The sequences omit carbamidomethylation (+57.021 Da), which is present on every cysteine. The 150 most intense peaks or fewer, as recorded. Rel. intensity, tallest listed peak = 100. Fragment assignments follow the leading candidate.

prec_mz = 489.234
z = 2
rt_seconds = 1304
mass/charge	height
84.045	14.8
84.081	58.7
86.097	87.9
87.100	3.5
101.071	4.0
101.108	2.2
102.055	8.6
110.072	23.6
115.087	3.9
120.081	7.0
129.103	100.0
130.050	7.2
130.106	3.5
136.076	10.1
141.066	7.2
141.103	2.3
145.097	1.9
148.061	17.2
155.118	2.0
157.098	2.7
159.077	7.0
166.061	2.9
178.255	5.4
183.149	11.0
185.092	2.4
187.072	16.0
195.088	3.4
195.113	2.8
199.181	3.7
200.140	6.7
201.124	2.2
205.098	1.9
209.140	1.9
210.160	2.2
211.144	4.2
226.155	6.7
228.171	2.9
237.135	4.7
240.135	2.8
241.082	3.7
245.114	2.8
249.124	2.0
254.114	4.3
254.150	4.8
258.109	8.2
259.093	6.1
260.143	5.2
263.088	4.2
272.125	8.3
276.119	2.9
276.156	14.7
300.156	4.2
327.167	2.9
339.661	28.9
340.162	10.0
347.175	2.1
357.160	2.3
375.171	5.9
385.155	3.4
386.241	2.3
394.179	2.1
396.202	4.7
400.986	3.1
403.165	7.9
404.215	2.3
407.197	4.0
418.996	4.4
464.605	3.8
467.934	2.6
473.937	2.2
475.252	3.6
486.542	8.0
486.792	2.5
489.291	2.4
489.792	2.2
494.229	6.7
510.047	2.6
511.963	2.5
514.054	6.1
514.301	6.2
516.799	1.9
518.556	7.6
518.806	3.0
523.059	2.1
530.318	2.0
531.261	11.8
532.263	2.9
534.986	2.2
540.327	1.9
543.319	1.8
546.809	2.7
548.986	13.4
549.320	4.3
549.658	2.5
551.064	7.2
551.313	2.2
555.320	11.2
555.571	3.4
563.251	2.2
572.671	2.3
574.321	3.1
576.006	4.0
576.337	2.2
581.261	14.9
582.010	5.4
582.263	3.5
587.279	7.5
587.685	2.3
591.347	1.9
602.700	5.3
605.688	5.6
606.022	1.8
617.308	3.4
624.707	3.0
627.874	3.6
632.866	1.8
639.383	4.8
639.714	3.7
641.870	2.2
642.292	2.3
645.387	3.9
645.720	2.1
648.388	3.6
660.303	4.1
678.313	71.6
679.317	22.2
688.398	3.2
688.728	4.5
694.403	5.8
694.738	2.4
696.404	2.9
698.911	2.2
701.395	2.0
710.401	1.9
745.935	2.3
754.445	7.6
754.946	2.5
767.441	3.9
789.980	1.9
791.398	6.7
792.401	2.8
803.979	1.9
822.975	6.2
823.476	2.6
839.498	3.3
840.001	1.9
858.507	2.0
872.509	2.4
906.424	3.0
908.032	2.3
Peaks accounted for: y(1) = 148.061, y(2) = 276.156, y(3) = 407.197, y(4) = 494.229, y(5) = 581.261, y(6) = 678.313, y(6) 2+ = 339.661, y(7) = 791.398, y(7) 2+ = 396.202, y(8) = 906.424, b(2) = 187.072, b(3) = 300.156, y(1)-H2O = 130.050, y(5)-H2O = 563.251, y(6)-H2O = 660.303, a(2) = 159.077, internal-PSS-H2O = 254.114, internal-PSS = 272.125, internal-SMK = 347.175, internal-PSSM = 403.165, internal-PSSMK = 531.261, immonium E-H2O = 84.045, immonium K-NH3 = 84.081, immonium L/I = 86.097, immonium K = 101.108, immonium E = 102.055, immonium L/I iso1 = 87.100, y(6) 2+ iso1 = 340.162, internal-PSSMK iso1 = 532.263, y(5) iso1 = 582.263, y(6) iso1 = 679.317, y(7) iso1 = 792.401
Top hit: ADLPSSMKE (confidence 99%)
Theoretical neutral mass: 976.4535 Da
Bond coverage: 8 of 8
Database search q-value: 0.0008
Protein match: Treacle protein (TCOF1, Q13428)
Protein positions: 115-123
Precursor neutral mass: 976.453 Da
Peptide ends: one end was not made by the enzyme
Order not shown by the fragments: none

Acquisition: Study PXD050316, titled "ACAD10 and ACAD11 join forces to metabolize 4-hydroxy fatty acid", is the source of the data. Species of origin: Homo sapiens. Recorded for this sample: material: cell lysate affinity pull-down; extract: anti-HA pull-down. The enzyme used for digestion was Glu-C. The instrument in this experiment was Orbitrap Fusion Lumos; ions were fragmented by HCD.